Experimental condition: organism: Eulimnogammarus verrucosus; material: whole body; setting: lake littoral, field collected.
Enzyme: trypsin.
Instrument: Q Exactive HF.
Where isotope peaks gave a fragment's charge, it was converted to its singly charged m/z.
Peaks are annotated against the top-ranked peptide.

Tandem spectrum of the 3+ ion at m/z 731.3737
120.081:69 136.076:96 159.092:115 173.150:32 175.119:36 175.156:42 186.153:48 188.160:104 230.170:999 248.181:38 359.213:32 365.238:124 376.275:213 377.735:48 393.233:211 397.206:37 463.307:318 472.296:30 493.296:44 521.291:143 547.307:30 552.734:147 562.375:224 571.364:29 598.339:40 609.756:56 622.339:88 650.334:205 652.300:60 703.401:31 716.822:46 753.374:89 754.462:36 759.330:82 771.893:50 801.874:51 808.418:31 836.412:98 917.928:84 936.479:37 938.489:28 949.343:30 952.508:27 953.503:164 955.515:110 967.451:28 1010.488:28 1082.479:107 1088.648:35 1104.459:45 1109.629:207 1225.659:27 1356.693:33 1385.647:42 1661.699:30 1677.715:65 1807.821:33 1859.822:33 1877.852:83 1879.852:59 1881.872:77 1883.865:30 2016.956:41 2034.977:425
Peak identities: 376.275 y1; 463.307 y2; 562.375 y3; 1088.648 y8; 1225.659 y9; 1356.693 y10; 771.893 y11²⁺; 393.233 b1; 521.291 b2; 650.334 b3; 836.412 b4; 967.451 b5; 1104.459 b6; 365.238 a1; 493.296 a2; 622.339 a3; 808.418 a4; 136.076 immonium Y; 159.092 immonium W; 230.170 intact tag
ID: (+229.16)-YQEWMDNLEGIVSK(+229.16) with a sodium ion in place of a proton (+21.982 Da); the site is not settled
Certainty: 90%
Measured neutral mass: 2191.099 Da